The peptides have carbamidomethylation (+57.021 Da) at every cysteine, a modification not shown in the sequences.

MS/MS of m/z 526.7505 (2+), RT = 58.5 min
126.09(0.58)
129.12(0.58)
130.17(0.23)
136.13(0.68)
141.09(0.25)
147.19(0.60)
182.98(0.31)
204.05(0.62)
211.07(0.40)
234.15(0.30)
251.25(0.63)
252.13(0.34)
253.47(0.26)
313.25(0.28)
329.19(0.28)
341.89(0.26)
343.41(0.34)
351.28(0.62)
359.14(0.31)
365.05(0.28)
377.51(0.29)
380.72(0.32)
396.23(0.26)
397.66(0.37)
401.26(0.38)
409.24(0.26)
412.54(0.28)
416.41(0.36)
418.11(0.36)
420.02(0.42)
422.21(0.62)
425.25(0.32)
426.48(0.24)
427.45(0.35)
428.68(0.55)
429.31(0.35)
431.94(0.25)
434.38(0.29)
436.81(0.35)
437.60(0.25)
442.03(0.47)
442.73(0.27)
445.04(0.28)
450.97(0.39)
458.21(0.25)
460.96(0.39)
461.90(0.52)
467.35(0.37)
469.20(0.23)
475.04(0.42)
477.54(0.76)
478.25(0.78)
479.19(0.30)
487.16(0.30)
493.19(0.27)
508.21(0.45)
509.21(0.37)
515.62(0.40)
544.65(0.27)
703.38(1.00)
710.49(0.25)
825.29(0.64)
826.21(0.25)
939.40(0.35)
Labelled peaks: y1-H2O+ at 129.12 | y1+ at 147.19 | y2+ at 204.05 | y3+ at 351.28 | y4+ at 422.21 | y6+ at 710.49 | y7+ at 825.29 | y7+ isotope at 826.21 | y8+ at 939.40
Candidates, best first: {"LNDCQAFGK": "firm, 99%"}
Modifications: only the fixed ones
Error: +10.2 ppm
Explained intensity: 18%
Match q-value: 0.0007
Measured neutral mass: 1051.486 Da

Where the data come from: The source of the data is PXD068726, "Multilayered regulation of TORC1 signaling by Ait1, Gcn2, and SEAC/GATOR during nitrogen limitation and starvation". The sample derives from Saccharomyces cerevisiae. The proteins underwent trypsin digestion. Spectra were acquired on Orbitrap Fusion Lumos. MS2 resolution: low (0.5 m/z tolerance).